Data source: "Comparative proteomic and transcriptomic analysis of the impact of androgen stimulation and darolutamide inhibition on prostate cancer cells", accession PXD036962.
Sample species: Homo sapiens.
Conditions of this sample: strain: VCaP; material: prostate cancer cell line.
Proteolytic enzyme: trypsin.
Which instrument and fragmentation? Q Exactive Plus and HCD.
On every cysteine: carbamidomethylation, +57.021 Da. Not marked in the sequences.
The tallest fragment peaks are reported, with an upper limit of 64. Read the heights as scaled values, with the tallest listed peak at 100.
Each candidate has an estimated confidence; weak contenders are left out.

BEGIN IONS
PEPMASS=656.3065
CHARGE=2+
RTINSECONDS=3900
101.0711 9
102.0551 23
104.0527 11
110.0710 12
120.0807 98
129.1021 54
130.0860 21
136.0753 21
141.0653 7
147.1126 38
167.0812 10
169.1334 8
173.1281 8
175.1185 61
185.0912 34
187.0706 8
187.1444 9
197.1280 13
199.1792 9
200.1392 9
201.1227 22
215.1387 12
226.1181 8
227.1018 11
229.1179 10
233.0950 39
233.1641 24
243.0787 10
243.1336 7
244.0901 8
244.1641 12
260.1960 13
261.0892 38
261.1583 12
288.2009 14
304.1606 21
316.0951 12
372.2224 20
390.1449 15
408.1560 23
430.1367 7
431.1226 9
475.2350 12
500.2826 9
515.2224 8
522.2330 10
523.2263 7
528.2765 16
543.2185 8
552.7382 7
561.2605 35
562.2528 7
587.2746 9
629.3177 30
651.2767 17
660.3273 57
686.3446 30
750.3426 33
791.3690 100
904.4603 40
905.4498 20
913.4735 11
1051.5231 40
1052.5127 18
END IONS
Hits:
1. EMFIMVQEER: 0.99
Modified residues: none; Error: -1.1 ppm; Backbone bonds with an ion: 7 of 9; Residues whose order the peaks leave open: E1-M2, Q7-E8
Matched peaks: immonium Q 101.0711 | a1 102.0551 | immonium M 104.0527 | immonium F 120.0807 | y1 175.1185 | a2 233.0950 | FI-CO internal 233.1641 | b2-H2O 243.0787 | b2 261.0892 | FI internal 261.1583 | y2 304.1606 | b3-H2O 390.1449 | b3 408.1560 | y4 561.2605 | y5 660.3273 | y6 791.3690 | y7 904.4603 | y8 1051.5231